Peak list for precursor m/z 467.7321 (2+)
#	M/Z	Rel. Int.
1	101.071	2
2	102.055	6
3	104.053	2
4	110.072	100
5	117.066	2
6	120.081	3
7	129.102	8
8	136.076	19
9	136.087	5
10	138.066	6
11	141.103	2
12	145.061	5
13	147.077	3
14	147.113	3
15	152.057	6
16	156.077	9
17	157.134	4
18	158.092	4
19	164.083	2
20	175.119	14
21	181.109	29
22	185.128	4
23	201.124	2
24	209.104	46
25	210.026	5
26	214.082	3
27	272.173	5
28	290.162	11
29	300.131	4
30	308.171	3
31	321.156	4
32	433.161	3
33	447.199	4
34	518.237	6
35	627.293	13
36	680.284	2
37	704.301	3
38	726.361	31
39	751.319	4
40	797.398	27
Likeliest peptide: HAVGTMYR, firm
Formula: C40H63N13O11S | Error: +0.6 ppm | Bonds covered: 4 of 7 | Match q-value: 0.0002 | Protein: Mitochondrial thiamine pyrophosphate carrier (SLC25A19, Q9HC21) | Position in protein: 160-167 | Taxon: Homo sapiens | Observed mass: 933.450 Da | Residues the ladder does not order: G4-Y7
Fragment matches: 110.072 imm(H), 209.104 b2, 726.361 y6, 181.109 a2, 797.398 y7, 136.076 imm(Y), 175.119 y1, 627.293 y5, 290.162 b3-H2O, 321.156 y2-NH3, 158.092 y1-NH3, 308.171 b3, 104.053 imm(M)

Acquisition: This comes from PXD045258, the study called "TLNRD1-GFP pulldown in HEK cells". The sample was taken from Homo sapiens. The sample: strain: HEK293T; material: cell lysate; genotype: transient expression of GFP-TLNRD1; treatment: GFP-TLNRD1 bait; medium: DMEM with 10% fetal bovine serum; extract: GFP-Trap pulldown. Protein cleavage by trypsin. Instrument used: Orbitrap Fusion Lumos. Fragmentation used: HCD.